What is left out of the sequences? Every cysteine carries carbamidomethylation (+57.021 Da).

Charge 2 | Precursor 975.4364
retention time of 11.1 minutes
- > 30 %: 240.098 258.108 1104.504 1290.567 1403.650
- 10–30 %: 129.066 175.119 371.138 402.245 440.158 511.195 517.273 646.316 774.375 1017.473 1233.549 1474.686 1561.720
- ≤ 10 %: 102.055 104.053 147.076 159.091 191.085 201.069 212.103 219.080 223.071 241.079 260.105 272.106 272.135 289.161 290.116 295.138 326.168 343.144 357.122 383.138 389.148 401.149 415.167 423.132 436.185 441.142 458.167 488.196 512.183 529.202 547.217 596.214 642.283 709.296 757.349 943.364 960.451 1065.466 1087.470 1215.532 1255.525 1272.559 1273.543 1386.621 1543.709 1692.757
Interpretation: EQMSALGESGWQEDINR [confident, 99%]
PTMs: none | Elemental formula: C80H124N24O31S | Calculated monoisotopic mass: 1948.8585 Da | Share of listed intensity explained: 83% | Backbone bonds with an ion: 15 of 16 | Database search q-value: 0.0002 | Precursor neutral mass: 1948.858 Da
Peak labels:
102.06  a1
104.05  immonium M
159.09  immonium W
175.12  y1
191.09  internal MS-CO
201.07  internal MS-H2O
219.08  internal MS
240.10  b2-H2O
241.08  b2-NH3
258.11  b2
260.11  internal QM
272.11  internal MSA-H2O
272.14  y2-NH3
289.16  y2
290.12  internal MSA
371.14  b3-H2O
389.15  b3
402.25  y3
458.17  b4-H2O
517.27  y4
529.20  b5-H2O
547.22  b5
646.32  y5
757.35  y6-NH3
774.38  y6
960.45  y7
1017.47  y8
1087.47  y9-NH3
1104.50  y9
1215.53  y10-H2O
1233.55  y10
1272.56  y11-H2O
1273.54  y11-NH3
1290.57  y11
1386.62  y12-NH3
1403.65  y12
1474.69  y13
1543.71  y14-H2O
1561.72  y14
1692.76  y15

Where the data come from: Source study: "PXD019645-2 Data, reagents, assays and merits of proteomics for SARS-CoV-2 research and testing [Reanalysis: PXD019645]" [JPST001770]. Cleavage enzyme: trypsin. Spectrometer: Orbitrap Fusion Lumos.